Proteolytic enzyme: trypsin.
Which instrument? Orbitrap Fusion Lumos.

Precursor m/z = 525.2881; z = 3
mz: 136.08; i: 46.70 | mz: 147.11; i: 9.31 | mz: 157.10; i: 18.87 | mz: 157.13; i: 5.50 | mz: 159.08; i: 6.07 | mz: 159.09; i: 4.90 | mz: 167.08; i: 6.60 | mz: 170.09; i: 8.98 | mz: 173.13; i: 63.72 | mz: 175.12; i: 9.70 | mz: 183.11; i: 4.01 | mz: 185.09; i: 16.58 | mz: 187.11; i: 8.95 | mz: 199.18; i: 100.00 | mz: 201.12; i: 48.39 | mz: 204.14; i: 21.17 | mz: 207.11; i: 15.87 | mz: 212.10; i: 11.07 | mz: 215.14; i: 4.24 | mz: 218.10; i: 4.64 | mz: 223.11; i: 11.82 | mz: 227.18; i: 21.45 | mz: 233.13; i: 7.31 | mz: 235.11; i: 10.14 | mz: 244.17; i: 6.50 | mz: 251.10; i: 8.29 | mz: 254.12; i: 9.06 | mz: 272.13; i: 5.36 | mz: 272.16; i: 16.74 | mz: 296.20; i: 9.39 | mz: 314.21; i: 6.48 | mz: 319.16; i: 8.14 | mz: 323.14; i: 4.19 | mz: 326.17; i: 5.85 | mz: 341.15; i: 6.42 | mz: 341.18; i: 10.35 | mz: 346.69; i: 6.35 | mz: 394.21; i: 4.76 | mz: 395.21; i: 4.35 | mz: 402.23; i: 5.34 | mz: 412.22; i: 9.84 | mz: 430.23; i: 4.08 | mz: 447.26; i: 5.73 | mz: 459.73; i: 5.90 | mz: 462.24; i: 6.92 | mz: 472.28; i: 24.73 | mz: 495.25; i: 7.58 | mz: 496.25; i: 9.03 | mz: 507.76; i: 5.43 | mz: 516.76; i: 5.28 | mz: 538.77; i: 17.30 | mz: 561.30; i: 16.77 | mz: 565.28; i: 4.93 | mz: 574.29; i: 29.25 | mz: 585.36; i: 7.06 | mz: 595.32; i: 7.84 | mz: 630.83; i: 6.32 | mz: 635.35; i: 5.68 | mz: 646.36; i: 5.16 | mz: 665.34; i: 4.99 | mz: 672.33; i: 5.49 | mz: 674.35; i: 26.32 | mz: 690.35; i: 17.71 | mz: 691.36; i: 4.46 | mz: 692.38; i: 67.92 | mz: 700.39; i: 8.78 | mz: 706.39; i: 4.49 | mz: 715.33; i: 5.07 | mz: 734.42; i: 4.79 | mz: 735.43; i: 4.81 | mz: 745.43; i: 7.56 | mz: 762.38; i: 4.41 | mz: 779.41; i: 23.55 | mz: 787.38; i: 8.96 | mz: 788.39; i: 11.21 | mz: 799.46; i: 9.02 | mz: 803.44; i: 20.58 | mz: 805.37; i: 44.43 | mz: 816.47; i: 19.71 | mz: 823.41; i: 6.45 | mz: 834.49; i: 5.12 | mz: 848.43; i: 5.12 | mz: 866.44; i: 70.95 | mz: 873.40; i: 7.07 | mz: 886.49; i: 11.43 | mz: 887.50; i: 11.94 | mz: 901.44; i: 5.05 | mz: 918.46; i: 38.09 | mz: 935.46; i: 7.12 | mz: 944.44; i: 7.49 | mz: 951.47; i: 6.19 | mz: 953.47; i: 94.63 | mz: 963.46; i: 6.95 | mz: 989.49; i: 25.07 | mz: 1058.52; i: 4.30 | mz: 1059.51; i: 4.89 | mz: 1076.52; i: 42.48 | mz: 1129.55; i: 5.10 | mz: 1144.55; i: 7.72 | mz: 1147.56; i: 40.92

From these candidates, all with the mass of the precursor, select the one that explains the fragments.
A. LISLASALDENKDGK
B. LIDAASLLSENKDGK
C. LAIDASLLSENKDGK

LISLASALDENKDGK, option A.

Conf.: 0.99
Labelled peaks: y1 = 147.11 | y2 = 204.14 | y3 = 319.16 | y4 = 447.26 | y5 = 561.30 | y6 = 690.35 | y7 = 805.37 | y8 = 918.46 | y8^2+ = 459.73 | y9 = 989.49 | y9^2+ = 495.25 | y10 = 1076.52 | y10^2+ = 538.77 | y11 = 1147.56 | y11^2+ = 574.29 | y12^2+ = 630.83 | y13^2+ = 674.35 | b2 = 227.18 | b3 = 314.21 | b6 = 585.36 | y2-NH3 = 187.11 | y4-NH3 = 430.23 | y6-H2O = 672.33 | y8-NH3 = 901.44 | y10-H2O = 1058.52 | y11-H2O = 1129.55 | y11-H2O^2+ = 565.28 | y13-H2O^2+ = 665.34 | b3-H2O = 296.20 | a2 = 199.18 | int SLA = 272.16 | y10-H2O isotope = 1059.51
Further peaks fit a co-eluting peptide: YSVDIPLDK (2+, m/z 525.28): b2 = 251.10 | y4 = 472.28 | y6 = 700.39 | y7 = 799.46 | y8 = 886.49